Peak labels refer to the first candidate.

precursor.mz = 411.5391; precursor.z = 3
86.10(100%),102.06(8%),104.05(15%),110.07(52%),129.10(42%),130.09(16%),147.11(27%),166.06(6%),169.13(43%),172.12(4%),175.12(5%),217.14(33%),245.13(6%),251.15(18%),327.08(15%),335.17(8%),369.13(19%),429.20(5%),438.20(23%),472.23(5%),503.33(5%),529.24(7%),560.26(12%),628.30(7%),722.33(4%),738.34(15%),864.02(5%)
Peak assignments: 86.10 [L/I immonium] | 102.06 [E immonium] | 104.05 [M immonium] | 110.07 [H immonium] | 129.10 [y1-H2O] | 130.09 [y1-NH3] | 147.11 [y1] | 217.14 [a2] | 245.13 [b2] | 251.15 [int LH] | 335.17 [y3] | 429.20 [y7-H2O++] | 438.20 [y7++] | 472.23 [y4] | 560.26 [y9++] | 738.34 [y6]
Putative peptide: LMLHEHHGMK
How sure: 0.99
PTMs: none
Formula: C53H85N17O13S2
Precursor error: +0.0 ppm
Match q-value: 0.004
Organism: Caenorhabditis elegans
Observed mass: 1231.595 Da
Order not fixed by the main ion series: E5-H6, G8-M9

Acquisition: The analysed material came from Caenorhabditis elegans. Sample details: material: whole animals, neuronal proteins labelled by TurboID; genotype: pkc-1(nj3) loss of function; pan-neuronal TurboID; time: young adult; extract: streptavidin-enriched proteins, total peptides. Peptides were generated by digestion with trypsin. Spectra were recorded on Q Exactive HF using HCD fragmentation.